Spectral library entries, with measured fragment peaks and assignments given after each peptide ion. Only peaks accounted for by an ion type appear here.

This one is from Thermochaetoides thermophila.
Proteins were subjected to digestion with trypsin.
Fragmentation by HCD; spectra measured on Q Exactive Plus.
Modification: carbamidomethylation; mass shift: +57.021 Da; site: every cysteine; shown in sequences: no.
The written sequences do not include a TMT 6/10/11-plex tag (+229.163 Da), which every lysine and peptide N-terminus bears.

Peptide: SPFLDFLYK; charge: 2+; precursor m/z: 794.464
120.080   14% immonium F
230.170   100% cleaved tag
289.207   24% a1
317.201   77% b1
376.275   58% y1
473.238   11% int. PFLD
539.338   41% y2
561.322   13% b3
652.422   21% y3
785.450   25% precursor-18^2
789.433   71% b5
799.490   67% y4
914.517   37% y5
936.502   25% b6
1027.599   18% y6
1049.587   28% b7
1212.643   11% b8
1271.722   69% y8
Probability correct: 99%